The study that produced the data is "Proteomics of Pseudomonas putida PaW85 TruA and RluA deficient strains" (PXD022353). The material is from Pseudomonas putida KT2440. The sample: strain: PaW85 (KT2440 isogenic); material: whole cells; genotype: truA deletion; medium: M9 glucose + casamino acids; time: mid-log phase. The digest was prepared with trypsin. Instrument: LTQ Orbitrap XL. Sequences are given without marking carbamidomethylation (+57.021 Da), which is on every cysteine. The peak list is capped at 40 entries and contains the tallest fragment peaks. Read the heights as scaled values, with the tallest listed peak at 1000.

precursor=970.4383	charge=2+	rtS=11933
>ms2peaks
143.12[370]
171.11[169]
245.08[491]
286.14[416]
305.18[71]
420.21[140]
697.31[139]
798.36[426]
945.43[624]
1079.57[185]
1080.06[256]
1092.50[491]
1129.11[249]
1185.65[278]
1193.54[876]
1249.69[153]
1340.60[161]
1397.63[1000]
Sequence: GLDEQGFTFFTNYDSAK (99%)
PTMs: none | Molecular formula: C88H122N20O30 | Explained intensity: 83% | Bonds covered: 11 of 16 | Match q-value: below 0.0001 | Species: Pseudomonas putida | Precursor neutral mass: 1938.862 Da | Order taken from the database: G1-L2, E4-Q5, N12-Y13, S15-K17
Annotation: 1397.63 [y12] | 1193.54 [y10] | 945.43 [y8] | 245.08 [int(DE)] | 1092.50 [y9] | 798.36 [y7] | 286.14 [b3] | 143.12 [a2] | 171.11 [b2] | 1340.60 [y11] | 420.21 [y4] | 697.31 [y6] | 305.18 [y3]